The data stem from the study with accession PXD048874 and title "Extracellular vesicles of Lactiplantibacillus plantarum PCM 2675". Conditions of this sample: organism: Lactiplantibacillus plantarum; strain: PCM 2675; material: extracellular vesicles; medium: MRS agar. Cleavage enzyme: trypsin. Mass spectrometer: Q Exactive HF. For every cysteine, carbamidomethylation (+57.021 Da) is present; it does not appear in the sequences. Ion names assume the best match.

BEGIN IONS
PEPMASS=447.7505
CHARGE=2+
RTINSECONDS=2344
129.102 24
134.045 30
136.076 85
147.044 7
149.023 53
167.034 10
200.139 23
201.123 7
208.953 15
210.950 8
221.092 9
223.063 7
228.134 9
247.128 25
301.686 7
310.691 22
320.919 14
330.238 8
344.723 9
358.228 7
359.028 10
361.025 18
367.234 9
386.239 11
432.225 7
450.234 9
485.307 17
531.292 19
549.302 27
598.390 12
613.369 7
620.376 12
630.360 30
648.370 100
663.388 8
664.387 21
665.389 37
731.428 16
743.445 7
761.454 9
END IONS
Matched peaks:
| m/z | ion |
|---|---|
| 134.045 | y1 +D |
| 247.128 | y2 +I |
| 731.428 | y7 |
| 221.092 | b2 +YG |
| 450.234 | b4 +TK |
| 549.302 | b5 +V |
| 648.370 | b6 +V |
| 761.454 | b7 +I |
| 432.225 | b4-H2O |
| 531.292 | b5-H2O |
| 630.360 | b6-H2O |
| 743.445 | b7-H2O |
| 620.376 | a6 |
| 386.239 | internal GTKV |
| 136.076 | immonium Y |
Candidate: YGTKVVID 0.99
Modifications: none
Molecular formula: C41H67N9O13
Calculated mass: 893.4858 Da
Intensity explained: 52%
Bond coverage: 6 of 7
Measured neutral mass: 893.486 Da